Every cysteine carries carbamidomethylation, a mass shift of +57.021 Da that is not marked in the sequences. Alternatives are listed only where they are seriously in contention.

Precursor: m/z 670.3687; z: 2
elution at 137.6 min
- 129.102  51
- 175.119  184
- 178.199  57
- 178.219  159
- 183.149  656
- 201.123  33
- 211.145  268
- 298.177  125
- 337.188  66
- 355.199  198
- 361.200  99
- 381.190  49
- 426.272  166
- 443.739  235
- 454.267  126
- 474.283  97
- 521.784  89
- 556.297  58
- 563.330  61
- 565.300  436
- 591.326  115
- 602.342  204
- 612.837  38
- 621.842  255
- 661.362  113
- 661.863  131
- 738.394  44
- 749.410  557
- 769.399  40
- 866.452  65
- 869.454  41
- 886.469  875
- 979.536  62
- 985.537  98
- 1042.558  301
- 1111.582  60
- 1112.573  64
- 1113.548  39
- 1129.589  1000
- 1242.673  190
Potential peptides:
  PLSGVHFQLWR (prob. 0.99)
Mods: none
Monoisotopic mass: 1338.7197 Da
Mass error: +2.4 ppm
Cleavages seen: 10 of 10
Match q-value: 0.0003
Specificity: one end was not made by the enzyme
Fragment matches: 175.119 -> y1; 183.149 -> a2; 201.123 -> internal-LS; 211.145 -> b2; 298.177 -> b3; 337.188 -> b4-H2O; 355.199 -> b4; 361.200 -> y2; 381.190 -> internal-SGVH; 426.272 -> a5; 443.739 -> y6^2+; 454.267 -> b5; 474.283 -> y3; 521.784 -> y8^2+; 556.297 -> y9-H2O^2+; 563.330 -> a6; 565.300 -> y9^2+; 591.326 -> b6; 602.342 -> y4; 612.837 -> y10-H2O^2+; 621.842 -> y10^2+; 661.362 -> precursor-H2O^2+; 661.863 -> precursor-H2O^2+ isotope; 738.394 -> b7; 749.410 -> y5; 866.452 -> b8; 886.469 -> y6; 979.536 -> b9; 985.537 -> y7; 1042.558 -> y8; 1111.582 -> y9-H2O; 1112.573 -> y9-NH3; 1129.589 -> y9; 1242.673 -> y10

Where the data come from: Sample source (organism): Macaca mulatta. Conditions of this sample: material: depleted plasma; health: cortical injury of primary motor cortex; time: 14 days after injury (before second infusion). For digestion, trypsin was used. The instrument was Orbitrap Fusion Lumos, and the fragmentation method was HCD.